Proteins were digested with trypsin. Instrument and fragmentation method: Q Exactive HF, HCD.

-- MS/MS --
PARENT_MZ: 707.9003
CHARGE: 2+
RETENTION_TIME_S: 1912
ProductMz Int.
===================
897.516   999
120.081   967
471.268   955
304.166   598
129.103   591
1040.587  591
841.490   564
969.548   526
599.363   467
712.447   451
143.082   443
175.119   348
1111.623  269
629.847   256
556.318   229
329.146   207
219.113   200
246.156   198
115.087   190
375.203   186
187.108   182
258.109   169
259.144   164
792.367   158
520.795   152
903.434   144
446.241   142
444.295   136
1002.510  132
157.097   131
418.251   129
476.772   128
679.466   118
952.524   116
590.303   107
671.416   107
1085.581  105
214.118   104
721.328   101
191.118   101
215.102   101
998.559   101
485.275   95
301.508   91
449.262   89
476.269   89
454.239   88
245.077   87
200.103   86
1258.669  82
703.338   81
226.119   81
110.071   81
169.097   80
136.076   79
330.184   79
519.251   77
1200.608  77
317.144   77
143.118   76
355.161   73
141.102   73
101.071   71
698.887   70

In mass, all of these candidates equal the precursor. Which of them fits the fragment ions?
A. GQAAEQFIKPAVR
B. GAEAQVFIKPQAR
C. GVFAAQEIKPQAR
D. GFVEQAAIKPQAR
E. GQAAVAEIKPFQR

The answer is C. Matched b and y ion counts: 1 for A, 8 for B, 18 for C, 9 for D and 1 for E.

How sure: 90%
Fragment ions: 101.07 (immonium Q); 115.09 (int. AA-CO); 120.08 (immonium F); 129.10 (a2); 143.08 (int. AA); 157.10 (b2); 175.12 (y1); 191.12 (int. FA-CO); 200.10 (int. AQ); 219.11 (int. FA); 226.12 (int. PQ); 246.16 (y2); 258.11 (int. QE); 304.17 (b3); 329.15 (int. AQE); 375.20 (b4); 446.24 (b5); 454.24 (y4-NH3); 471.27 (y4); 476.27 (y8-H2O++); 485.28 (y8++); 520.80 (y9++); 556.32 (y10++); 599.36 (y5); 629.85 (y11++); 698.89 (parent-H2O++); 703.34 (b7); 712.45 (y6); 841.49 (y7); 952.52 (y8-NH3); 969.55 (y8); 1040.59 (y9); 1111.62 (y10)